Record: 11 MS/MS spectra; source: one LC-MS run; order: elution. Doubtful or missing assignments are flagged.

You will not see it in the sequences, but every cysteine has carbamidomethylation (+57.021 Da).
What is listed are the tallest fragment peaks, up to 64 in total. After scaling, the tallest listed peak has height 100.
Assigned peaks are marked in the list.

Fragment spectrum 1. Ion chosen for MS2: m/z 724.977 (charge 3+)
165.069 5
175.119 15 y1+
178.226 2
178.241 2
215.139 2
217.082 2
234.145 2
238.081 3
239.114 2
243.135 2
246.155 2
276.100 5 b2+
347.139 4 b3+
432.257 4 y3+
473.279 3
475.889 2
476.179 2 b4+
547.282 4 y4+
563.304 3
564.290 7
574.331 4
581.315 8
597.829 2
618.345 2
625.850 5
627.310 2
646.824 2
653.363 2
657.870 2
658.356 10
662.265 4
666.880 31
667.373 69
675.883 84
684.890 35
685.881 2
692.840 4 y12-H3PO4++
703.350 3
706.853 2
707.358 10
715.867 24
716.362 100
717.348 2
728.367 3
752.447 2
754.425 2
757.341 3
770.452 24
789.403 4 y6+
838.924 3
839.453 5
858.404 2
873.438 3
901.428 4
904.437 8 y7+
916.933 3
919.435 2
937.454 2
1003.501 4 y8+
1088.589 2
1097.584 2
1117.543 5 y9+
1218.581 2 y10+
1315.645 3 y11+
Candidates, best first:
#1 M(ox)QAESQS(ph)PTNVDLEDKER 85%
Protein: 182 kDa tankyrase-1-binding protein (Tnks1bp1, P58871)

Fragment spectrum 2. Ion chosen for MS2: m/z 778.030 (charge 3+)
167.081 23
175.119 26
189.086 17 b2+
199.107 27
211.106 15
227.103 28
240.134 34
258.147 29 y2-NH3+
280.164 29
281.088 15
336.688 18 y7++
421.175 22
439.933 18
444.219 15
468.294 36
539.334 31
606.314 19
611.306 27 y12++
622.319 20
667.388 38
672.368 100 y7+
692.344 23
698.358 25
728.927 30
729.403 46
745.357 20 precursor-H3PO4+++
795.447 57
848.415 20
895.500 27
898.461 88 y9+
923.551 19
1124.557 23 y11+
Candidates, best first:
#1 TSNSVEKTPS(ph)PPEPEPAGTAQK 25%
#2 TSNSVEKT(ph)PSPPEPEPAGTAQK 20%
#3 TSNS(ph)VEKTPSPPEPEPAGTAQK 10%

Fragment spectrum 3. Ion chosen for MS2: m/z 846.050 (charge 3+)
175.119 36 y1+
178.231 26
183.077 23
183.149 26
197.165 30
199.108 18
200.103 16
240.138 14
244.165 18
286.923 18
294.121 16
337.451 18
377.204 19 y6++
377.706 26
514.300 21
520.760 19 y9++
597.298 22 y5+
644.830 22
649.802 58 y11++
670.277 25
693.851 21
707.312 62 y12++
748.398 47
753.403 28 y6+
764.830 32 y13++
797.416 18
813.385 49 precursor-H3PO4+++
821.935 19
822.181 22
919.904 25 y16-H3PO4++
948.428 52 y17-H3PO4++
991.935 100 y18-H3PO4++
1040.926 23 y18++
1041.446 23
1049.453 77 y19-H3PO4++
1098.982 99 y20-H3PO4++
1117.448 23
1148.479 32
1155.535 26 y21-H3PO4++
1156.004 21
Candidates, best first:
#1 KIVDSGVQT(ph)DDEETADRTYASR 90%
#2 KIVDS(ph)GVQTDDEETADRTYASR 5%
Protein: Protein piccolo (Pclo, Q9QYX7)

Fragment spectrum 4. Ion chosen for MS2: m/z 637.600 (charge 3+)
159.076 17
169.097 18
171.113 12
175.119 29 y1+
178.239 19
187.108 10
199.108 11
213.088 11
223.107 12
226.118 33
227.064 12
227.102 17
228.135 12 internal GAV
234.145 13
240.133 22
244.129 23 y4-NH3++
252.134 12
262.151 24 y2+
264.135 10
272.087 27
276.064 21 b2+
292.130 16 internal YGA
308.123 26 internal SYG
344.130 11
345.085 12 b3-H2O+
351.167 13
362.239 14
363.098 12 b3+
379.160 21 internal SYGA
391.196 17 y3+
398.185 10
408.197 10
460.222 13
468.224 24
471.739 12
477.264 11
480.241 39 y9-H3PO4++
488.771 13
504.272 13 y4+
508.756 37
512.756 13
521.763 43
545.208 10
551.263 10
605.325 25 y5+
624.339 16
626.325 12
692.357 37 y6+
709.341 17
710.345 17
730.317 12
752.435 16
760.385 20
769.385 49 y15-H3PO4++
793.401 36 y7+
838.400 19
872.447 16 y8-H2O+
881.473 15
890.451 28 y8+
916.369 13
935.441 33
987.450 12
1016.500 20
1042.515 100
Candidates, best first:
#1 DCSYGAVTS(ph)PTSTLESR 90%
#2 DCSYGAVT(ph)SPTSTLESR 5%
Protein: Protein TANC2 (Tanc2, A2A690)

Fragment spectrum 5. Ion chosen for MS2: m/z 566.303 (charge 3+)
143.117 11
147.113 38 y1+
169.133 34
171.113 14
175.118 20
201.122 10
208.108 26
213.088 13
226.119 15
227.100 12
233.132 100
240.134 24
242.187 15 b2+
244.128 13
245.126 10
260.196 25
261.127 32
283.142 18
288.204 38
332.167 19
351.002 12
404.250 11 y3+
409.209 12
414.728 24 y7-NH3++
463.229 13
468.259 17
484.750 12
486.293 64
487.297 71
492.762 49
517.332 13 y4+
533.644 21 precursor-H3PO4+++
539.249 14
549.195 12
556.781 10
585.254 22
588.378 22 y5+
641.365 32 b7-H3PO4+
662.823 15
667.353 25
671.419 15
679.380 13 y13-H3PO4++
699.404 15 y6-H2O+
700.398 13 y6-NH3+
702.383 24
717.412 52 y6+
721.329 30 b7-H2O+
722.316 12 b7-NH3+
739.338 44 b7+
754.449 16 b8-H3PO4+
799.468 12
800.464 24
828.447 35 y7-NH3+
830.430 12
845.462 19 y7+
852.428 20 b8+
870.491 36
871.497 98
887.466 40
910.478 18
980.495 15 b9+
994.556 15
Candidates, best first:
#1 KIS(ph)GTTALQEALKEK 55%
#2 KISGT(ph)TALQEALKEK 30%
#3 KISGTT(ph)ALQEALKEK 10%

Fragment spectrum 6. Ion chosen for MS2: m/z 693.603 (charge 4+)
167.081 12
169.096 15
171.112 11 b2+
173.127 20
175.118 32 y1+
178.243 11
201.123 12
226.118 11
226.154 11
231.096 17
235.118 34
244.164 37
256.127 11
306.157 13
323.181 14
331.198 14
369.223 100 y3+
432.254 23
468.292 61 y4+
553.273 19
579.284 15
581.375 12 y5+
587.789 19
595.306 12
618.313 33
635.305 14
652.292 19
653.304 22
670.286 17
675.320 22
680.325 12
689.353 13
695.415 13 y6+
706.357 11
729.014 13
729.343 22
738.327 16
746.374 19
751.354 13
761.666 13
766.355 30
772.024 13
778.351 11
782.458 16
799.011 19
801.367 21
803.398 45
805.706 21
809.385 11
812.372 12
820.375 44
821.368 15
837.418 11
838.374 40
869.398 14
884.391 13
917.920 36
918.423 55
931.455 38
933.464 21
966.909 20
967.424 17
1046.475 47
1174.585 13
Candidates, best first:
#1 AVSS(ph)PPTSPRPGSAATISSSASNIVPPR 45%
#2 AVSSPPTS(ph)PRPGSAATISSSASNIVPPR 15%
#3 AVS(ph)SPPTSPRPGSAATISSSASNIVPPR 10%

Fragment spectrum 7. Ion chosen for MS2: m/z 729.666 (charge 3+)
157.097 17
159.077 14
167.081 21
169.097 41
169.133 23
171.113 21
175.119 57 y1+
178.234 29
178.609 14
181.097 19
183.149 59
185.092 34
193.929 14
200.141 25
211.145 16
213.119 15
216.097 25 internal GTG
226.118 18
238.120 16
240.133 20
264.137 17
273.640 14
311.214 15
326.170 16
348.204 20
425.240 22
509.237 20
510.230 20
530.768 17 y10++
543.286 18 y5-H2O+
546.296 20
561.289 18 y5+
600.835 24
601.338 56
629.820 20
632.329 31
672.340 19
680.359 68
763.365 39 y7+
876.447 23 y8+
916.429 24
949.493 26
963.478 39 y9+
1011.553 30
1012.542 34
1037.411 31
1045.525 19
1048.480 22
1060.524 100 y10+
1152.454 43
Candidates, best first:
#1 QGTGS(ph)LSESSIPSISDTSTPR 25%
#2 QGTGSLS(ph)ESSIPSISDTSTPR 20%
#3 QGT(ph)GSLSESSIPSISDTSTPR 15%
#4 QGTGSLSES(ph)SIPSISDTSTPR 15%

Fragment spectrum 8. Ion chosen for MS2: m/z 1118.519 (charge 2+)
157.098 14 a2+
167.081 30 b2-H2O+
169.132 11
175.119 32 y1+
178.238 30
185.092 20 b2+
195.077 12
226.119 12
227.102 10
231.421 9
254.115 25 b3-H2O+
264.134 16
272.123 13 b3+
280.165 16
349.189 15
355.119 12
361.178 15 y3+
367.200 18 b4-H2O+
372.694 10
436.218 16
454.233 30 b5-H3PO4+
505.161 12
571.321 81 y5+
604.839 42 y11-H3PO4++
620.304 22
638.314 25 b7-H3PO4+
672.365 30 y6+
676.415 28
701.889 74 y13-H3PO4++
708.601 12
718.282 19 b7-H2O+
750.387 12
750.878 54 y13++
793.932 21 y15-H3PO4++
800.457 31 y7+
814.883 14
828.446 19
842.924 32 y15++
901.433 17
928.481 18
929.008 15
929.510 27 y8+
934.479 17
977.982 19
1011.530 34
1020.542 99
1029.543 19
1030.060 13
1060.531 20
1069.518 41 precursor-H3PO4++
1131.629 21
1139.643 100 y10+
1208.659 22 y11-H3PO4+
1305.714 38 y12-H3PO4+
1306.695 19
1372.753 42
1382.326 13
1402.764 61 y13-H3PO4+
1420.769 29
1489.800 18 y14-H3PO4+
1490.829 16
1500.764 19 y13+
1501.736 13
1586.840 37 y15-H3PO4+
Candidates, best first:
#1 SPSLS(ph)PSPPS(ph)PIEKTPLGER 95%
Protein: Microtubule-associated protein 1B (Map1b, P14873)

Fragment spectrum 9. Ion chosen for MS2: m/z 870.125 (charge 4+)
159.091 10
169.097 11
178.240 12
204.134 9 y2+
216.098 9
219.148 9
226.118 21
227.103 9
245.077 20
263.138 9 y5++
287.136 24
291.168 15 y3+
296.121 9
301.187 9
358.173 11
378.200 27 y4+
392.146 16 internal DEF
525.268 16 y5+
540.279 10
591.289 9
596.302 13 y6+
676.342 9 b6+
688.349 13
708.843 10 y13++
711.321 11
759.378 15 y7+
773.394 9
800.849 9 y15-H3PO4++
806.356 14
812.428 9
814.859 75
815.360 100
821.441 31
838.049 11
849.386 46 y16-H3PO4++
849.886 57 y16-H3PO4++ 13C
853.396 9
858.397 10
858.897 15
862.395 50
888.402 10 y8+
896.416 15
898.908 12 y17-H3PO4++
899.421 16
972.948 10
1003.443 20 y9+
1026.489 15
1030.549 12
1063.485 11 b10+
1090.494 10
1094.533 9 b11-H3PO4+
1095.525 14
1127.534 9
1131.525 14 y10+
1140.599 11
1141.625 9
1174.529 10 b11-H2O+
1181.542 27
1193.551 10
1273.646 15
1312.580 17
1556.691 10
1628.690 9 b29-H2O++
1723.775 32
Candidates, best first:
#1 VKAS(ph)PITNDGEDEFVPS(ph)DGLDKDEYAFSSGK 95%
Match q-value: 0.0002 | Protein: DNA topoisomerase 2-beta (Top2b, Q64511)

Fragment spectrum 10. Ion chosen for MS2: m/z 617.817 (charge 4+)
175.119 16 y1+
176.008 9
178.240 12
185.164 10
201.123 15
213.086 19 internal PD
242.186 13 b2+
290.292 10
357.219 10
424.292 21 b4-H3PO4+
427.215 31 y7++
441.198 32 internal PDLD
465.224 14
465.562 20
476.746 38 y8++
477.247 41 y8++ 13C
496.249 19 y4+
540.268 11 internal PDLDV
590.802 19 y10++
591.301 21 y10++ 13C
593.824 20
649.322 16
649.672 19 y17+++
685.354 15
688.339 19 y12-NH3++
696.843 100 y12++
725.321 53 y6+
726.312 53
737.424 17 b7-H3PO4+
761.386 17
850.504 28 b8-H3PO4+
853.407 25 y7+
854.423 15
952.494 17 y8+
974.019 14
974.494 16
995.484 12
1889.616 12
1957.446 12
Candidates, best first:
#1 KLS(ph)LPTDLKPDLDVKDNSFSR 90%
#2 KLSLPT(ph)DLKPDLDVKDNSFSR 10%
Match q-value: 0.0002 | Protein: Syntaxin-binding protein 5 (Stxbp5, Q8K400)

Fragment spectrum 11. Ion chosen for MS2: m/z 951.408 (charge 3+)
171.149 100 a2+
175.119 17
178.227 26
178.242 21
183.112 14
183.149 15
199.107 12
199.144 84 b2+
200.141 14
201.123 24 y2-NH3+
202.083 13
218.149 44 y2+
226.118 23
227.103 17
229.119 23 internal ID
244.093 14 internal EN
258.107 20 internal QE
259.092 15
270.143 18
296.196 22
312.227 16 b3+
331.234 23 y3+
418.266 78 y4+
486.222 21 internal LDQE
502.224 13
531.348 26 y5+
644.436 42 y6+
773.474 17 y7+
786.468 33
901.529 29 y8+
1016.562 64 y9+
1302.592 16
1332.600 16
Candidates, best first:
#1 VVIDSDTEDS(ph)GS(ph)DENLDQELLSLAK 20%
#2 VVIDS(ph)DTEDS(ph)GSDENLDQELLSLAK 15%
#3 VVIDS(ph)DTEDSGS(ph)DENLDQELLSLAK 15%
#4 VVIDSDT(ph)EDS(ph)GSDENLDQELLSLAK 10%

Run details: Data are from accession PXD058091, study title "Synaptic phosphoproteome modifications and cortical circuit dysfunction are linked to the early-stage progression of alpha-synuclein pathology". The sample under study is from Mus musculus. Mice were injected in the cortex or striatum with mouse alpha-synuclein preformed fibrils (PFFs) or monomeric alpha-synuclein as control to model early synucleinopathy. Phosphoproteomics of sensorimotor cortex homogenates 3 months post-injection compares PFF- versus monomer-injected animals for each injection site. Experimental condition: strain: C57; material: sensorimotor cortex homogenate; treatment: monomeric alpha-synuclein (control); time: 3 months post-injection; extract: phosphopeptide enrichment (PolyMAC). The digestion used trypsin. Fragmentation was carried out by HCD, with Orbitrap Fusion Lumos as the instrument.